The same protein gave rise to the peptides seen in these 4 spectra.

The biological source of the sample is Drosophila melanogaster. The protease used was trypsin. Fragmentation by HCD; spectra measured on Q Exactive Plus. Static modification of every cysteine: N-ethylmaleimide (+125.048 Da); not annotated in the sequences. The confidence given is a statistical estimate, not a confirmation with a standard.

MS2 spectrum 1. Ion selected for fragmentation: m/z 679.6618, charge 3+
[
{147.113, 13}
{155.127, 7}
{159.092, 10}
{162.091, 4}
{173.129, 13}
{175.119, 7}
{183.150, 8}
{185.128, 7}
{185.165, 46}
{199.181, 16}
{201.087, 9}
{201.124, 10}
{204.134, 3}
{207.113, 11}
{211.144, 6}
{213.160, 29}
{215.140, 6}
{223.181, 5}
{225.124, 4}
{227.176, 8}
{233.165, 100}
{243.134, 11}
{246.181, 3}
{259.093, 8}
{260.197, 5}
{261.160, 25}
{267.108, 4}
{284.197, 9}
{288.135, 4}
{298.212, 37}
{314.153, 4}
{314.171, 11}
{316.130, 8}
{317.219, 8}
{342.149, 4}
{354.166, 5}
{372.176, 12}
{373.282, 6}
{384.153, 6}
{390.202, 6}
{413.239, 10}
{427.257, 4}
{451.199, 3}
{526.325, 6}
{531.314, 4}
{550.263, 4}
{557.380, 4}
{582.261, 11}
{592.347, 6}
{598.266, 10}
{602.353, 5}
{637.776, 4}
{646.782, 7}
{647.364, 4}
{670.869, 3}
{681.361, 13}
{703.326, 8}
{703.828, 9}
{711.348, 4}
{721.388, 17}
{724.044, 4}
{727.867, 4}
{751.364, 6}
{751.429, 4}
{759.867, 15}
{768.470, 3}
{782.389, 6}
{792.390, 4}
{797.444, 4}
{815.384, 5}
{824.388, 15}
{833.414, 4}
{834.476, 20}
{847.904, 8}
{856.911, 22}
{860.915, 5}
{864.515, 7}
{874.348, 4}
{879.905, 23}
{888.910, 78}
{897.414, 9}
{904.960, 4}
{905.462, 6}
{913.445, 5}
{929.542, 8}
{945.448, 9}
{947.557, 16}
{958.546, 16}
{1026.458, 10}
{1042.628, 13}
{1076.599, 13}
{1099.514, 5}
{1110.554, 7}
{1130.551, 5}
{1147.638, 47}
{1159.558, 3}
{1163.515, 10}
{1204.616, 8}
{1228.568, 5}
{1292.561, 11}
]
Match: FIEELIEHEDALFM[Oxidation]ER (prob. 0.99)
Assignments: 175.12 (y1 +R), 451.20 (y3 +M[Oxidation]E), 598.27 (y4 +F), 711.35 (y5 +L), 782.39 (y6 +A), 897.41 (y7 +D), 1026.46 (y8 +E), 1163.52 (y9 +H), 582.26 (y9++), 1292.56 (y10 +E), 646.78 (y10++), 703.33 (y11++ +I), 759.87 (y12++ +L), 824.39 (y13++ +E), 888.91 (y14++ +E), 945.45 (y15++ +I), 261.16 (b2 +FI), 390.20 (b3 +E), 833.41 (y7-CH4SO), 1099.51 (y9-CH4SO), 550.26 (y9-CH4SO++), 1228.57 (y10-CH4SO), 637.78 (y10-H2O++), 727.87 (y12-CH4SO++), 792.39 (y13-CH4SO++), 815.38 (y13-H2O++), 856.91 (y14-CH4SO++), 879.91 (y14-H2O++), 233.17 (a2), 354.17 (internal IEE-H2O), 372.18 (internal IEE), 703.83 (y11++ M+1)

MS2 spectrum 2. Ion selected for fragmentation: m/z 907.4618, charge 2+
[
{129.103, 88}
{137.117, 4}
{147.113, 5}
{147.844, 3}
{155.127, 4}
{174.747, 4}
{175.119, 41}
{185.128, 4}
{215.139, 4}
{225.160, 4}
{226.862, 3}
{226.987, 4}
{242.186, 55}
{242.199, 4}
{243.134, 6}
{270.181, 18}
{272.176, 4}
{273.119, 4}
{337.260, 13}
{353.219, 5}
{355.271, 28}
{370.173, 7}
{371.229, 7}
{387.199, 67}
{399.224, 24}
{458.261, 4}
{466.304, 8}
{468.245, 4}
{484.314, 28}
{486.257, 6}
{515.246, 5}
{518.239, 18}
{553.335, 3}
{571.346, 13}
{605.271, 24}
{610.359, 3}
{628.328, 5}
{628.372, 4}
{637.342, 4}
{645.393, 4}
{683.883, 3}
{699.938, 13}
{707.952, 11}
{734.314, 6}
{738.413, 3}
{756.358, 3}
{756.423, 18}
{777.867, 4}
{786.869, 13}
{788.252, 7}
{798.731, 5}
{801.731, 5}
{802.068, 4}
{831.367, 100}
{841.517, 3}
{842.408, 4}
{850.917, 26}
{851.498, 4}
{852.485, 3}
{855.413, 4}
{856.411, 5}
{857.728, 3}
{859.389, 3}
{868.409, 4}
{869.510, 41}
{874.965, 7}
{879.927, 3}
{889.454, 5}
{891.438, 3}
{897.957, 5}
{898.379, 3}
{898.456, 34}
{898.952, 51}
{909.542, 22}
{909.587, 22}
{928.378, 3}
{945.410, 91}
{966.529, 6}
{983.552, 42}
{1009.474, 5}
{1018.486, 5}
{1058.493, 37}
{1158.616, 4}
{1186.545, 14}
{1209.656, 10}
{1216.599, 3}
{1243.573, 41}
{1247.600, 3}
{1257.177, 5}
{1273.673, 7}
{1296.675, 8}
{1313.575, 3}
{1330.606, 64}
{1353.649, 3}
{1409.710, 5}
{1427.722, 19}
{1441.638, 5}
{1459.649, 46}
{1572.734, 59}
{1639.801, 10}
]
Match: LKLESGQINPESMPDR (prob. 0.99)
Assignments: 175.12 (y1 +R), 387.20 (y3 +PD), 518.24 (y4 +M), 605.27 (y5 +S), 734.31 (y6 +E), 831.37 (y7 +P), 945.41 (y8 +N), 1058.49 (y9 +I), 1186.55 (y10 +Q), 1243.57 (y11 +G), 1330.61 (y12 +S), 1459.65 (y13 +E), 1572.73 (y14 +L), 786.87 (y14++), 850.92 (y15++ +K), 242.19 (b2 +LK), 355.27 (b3 +L), 484.31 (b4 +E), 571.35 (b5 +S), 628.37 (b6 +G), 756.42 (b7 +Q), 869.51 (b8 +I), 983.55 (b9 +N), 1209.66 (b11 +PE), 1296.68 (b12 +S), 1427.72 (b13 +M), 1639.80 (b15 +PD), 273.12 (y2-NH3), 370.17 (y3-NH3), 928.38 (y8-NH3), 1313.58 (y12-NH3), 1441.64 (y13-H2O), 777.87 (y14-H2O++), 842.41 (y15-NH3++), 225.16 (b2-NH3), 337.26 (b3-H2O), 466.30 (b4-H2O), 553.34 (b5-H2O), 610.36 (b6-H2O), 738.41 (b7-H2O), 851.50 (b8-H2O), 852.49 (b8-NH3), 966.53 (b9-NH3), 1409.71 (b13-H2O), 841.52 (a8), 898.46 (parent-H2O++), 898.95 (parent-NH3++), 215.14 (internal LE-CO), 243.13 (internal LE), 353.22 (internal KLE-H2O), 371.23 (internal KLE), 458.26 (internal KLES)

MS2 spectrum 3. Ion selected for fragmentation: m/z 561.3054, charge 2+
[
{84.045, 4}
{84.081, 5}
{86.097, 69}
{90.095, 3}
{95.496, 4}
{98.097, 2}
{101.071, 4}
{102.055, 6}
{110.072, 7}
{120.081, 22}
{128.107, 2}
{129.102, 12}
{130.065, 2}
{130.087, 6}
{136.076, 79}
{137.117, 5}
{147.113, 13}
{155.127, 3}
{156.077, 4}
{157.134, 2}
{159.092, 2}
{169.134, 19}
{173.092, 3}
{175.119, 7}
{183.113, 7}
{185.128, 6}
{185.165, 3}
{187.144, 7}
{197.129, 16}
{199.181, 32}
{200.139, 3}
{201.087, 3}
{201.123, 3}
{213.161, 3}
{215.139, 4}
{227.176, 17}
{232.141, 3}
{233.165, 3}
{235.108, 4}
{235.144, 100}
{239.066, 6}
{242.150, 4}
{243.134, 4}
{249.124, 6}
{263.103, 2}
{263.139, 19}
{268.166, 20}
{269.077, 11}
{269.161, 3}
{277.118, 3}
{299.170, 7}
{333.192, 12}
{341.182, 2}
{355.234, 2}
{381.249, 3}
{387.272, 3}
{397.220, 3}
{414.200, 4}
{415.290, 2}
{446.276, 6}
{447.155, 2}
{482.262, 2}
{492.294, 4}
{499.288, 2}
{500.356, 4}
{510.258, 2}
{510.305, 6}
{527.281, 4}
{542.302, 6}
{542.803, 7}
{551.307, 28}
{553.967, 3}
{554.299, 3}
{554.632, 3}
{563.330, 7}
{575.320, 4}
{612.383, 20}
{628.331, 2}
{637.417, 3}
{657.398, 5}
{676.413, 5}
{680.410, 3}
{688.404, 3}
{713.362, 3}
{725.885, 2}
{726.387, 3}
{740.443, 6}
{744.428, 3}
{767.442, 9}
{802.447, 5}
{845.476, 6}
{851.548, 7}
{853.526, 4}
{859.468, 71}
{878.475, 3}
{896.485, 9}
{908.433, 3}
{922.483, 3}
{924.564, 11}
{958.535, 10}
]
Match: YVGNLELWK (prob. 0.99)
Assignments: 147.11 (y1 +K), 333.19 (y2 +W), 446.28 (y3 +L), 575.32 (y4 +E), 688.40 (y5 +L), 802.45 (y6 +N), 859.47 (y7 +G), 958.54 (y8 +V), 263.14 (b2 +YV), 129.10 (y1-H2O), 130.09 (y1-NH3), 235.14 (a2), 215.14 (internal LE-CO), 243.13 (internal LE), 414.20 (internal GNLE), 542.30 (internal LELW), 84.05 (immonium E-H2O), 84.08 (immonium K-NH3), 86.10 (immonium L/I), 102.06 (immonium E), 136.08 (immonium Y), 159.09 (immonium W)
Probable second peptide in the scan: LLESGIIQIH/2 at m/z 561.83, with 156.08 (y1), 227.18 (b2), 269.16 (y2), 397.22 (y3), 510.31 (y4), 680.41 (y6), 767.44 (y7), 896.49 (y8)

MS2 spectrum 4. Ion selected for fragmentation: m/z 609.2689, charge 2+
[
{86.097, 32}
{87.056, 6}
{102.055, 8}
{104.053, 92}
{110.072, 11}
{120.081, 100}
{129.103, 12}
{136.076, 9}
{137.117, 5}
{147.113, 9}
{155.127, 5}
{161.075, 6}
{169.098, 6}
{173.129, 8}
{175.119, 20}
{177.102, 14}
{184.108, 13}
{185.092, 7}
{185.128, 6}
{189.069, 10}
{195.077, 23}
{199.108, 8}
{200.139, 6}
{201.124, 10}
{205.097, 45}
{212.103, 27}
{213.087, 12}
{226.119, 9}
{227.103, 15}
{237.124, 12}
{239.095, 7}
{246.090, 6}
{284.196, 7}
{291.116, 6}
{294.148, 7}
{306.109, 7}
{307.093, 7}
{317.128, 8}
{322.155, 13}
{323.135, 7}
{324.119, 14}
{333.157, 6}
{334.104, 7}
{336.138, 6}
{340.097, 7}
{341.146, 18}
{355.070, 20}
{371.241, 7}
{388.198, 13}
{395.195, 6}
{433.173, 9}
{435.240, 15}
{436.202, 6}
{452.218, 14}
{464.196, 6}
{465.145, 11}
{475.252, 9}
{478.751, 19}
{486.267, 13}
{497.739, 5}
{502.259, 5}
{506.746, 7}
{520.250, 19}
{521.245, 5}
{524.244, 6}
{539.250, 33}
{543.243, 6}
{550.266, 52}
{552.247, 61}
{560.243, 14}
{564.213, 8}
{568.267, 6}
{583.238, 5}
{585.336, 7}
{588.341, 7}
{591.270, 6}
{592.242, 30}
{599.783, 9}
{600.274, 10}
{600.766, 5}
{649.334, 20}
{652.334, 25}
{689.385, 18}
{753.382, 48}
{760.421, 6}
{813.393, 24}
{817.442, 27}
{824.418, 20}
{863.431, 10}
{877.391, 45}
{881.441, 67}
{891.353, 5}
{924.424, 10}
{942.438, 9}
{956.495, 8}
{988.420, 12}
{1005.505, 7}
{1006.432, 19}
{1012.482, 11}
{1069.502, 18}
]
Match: NPECVDIM[Oxidation]R (prob. 0.99)
Assignments: 175.12 (y1 +R), 322.16 (y2 +M[Oxidation]), 435.24 (y3 +I), 550.27 (y4 +D), 649.33 (y5 +V), 877.39 (y6 +C), 1006.43 (y7 +E), 552.25 (y8++ +P), 212.10 (b2 +NP), 341.15 (b3 +E), 371.24 (y3-CH4SO), 486.27 (y4-CH4SO), 585.34 (y5-CH4SO), 813.39 (y6-CH4SO), 942.44 (y7-CH4SO), 988.42 (y7-H2O), 520.25 (y8-CH4SO++), 543.24 (y8-H2O++), 195.08 (b2-NH3), 323.14 (b3-H2O), 324.12 (b3-NH3), 87.06 (a1), 184.11 (a2), 86.10 (immonium L/I), 102.06 (immonium E), 104.05 (immonium M)
Probable second peptide in the scan: FGMGATLSGTM[Oxidation]K/2 at m/z 608.79, with 147.11 (y1), 205.10 (b2), 294.15 (y2), 336.14 (b3), 395.20 (y3), 452.22 (y4), 464.20 (b5), 539.25 (y5), 652.33 (y6), 753.38 (y7), 824.42 (y8), 881.44 (y9), 1012.48 (y10), 1069.50 (y11)

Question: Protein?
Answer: JIL-1 anchoring and stabilizing protein, isoform A (Jasper, Q9VAA9).

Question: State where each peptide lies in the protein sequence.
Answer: LKLESGQINPESMPDR (273-288), FIEELIEHEDALFMER (306-321), NPECVDIMR (364-372), YVGNLELWK (377-385).

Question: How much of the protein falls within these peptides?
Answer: Covered residues: 50/475 (11%).